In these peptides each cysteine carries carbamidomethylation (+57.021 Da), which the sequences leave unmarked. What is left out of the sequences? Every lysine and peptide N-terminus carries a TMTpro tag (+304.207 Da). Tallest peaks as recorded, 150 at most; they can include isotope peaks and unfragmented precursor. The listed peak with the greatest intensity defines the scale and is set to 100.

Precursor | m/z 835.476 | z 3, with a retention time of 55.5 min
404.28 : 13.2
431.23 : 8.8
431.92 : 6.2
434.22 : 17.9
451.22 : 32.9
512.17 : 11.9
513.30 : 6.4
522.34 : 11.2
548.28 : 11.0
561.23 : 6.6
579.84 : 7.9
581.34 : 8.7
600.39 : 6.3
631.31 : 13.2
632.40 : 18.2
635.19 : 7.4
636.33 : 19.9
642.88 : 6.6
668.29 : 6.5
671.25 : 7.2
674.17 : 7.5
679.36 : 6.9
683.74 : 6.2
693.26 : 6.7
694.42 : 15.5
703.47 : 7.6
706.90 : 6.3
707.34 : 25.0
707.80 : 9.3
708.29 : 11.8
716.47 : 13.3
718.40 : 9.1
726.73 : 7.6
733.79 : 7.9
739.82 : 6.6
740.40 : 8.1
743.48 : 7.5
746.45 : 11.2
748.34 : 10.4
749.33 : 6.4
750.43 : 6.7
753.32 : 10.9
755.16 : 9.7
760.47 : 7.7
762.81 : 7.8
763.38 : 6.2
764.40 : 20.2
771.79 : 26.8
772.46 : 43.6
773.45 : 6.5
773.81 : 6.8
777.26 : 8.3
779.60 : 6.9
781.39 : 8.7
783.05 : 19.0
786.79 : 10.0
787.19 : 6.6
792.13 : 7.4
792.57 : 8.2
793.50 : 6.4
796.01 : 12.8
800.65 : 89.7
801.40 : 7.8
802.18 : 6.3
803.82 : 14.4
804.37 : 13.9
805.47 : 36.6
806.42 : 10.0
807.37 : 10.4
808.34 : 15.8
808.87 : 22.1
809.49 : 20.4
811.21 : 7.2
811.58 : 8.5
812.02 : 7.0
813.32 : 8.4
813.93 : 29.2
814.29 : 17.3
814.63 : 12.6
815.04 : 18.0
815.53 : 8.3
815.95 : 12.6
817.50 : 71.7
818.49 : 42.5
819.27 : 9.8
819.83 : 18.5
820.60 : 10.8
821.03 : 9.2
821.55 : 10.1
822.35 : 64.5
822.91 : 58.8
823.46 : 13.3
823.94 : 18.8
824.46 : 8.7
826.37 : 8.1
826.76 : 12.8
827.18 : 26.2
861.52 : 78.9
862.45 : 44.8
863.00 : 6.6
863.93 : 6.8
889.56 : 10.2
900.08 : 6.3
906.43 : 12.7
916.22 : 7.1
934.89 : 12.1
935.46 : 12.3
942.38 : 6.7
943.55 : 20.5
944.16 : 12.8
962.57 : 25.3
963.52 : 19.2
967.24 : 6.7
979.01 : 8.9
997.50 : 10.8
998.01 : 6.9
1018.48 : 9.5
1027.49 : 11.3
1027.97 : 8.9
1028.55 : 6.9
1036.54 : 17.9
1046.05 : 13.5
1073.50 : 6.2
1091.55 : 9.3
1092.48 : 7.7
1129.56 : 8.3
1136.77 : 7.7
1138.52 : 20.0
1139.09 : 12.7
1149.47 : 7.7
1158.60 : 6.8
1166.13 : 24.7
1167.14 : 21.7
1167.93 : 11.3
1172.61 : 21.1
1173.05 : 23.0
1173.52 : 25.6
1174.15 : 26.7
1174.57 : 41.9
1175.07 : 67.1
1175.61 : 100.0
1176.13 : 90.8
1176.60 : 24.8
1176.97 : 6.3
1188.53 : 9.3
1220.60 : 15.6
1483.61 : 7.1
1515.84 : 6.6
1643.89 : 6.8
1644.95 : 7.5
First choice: EFLSAKEETPGAGQK (0.99)
Molecular formula: C93[13C]21H185N21[15N]6O34
Theoretical neutral mass: 2503.4104 Da
Explained intensity: 17%
Cleavages seen: 11 of 14
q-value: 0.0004
Source protein: Equilibrative nucleobase transporter 1 (SLC43A3, Q8NBI5)
Neutral mass: 2503.406 Da
Residues whose order the peaks leave open: E8-T9, G11-A12, G13-Q14
Assignments: 434.22 is b1 | 451.22 is y1 | 581.34 is b2 | 636.33 is y3 | 642.88 is b6^2+ | 694.42 is b3 | 707.34 is y4 or b7^2+ | 746.45 is y5-H2O | 764.40 is y5 | 781.39 is b4 | 822.35 is b9^2+ | 827.18 is y10^2+ | 861.52 is y6 | 934.89 is b12^2+ | 962.57 is y7 or y13^2+ | 1091.55 is y8 | 1092.48 is y8 isotope | 1220.60 is y9 | 1643.89 is b9 | 1644.95 is b9 isotope

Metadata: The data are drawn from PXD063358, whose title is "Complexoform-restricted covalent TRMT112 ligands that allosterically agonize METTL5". Source organism: Homo sapiens. The protease here was trypsin. The technique used to fragment the peptides was CID. The fragment scans are low resolution (about ±0.5 m/z).